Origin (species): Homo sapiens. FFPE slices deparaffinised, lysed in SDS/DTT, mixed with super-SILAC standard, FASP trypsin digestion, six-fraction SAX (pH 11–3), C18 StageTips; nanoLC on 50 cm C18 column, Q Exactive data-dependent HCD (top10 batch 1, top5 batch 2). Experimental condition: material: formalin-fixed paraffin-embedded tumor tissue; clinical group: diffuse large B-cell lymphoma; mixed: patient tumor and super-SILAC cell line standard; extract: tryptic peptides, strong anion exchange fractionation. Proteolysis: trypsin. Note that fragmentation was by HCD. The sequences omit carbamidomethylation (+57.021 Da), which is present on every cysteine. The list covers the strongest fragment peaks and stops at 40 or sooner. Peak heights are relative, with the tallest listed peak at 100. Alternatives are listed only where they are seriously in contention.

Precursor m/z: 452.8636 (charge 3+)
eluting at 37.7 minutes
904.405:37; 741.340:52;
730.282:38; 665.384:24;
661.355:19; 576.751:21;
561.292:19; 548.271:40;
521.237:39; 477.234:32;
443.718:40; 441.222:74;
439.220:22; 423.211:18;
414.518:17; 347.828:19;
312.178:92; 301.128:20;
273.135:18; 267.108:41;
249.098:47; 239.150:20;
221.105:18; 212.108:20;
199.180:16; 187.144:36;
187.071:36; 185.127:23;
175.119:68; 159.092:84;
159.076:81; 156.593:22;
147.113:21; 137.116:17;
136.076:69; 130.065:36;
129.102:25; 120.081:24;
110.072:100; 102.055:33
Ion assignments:
175.119  y1 +R
312.178  y2 +H
156.593  y2^2
441.222  y3 +E
741.340  y6 +GGW
904.405  y7 +Y
521.237  y8^2 +H
347.828  y8^3
414.518  y10^3 +AQ(deam)
187.071  b2 +DA
730.282  b7
423.211  y3-H2O
212.108  y3-H2O^2
576.751  y9-H2O^2
159.076  a2
267.108  internal Q(deam)H
273.135  internal HY-CO
301.128  internal HY
102.055  imm(E)
110.072  imm(H)
136.076  imm(Y)
159.092  imm(W)
Assignment: DAQ(deam)HYGGWEHR 0.98
Mods: deamidation on Q3
Share of listed intensity explained: 68%
Cleavages seen: 9 of 10
Organism: Homo sapiens
Residues the ladder does not order: none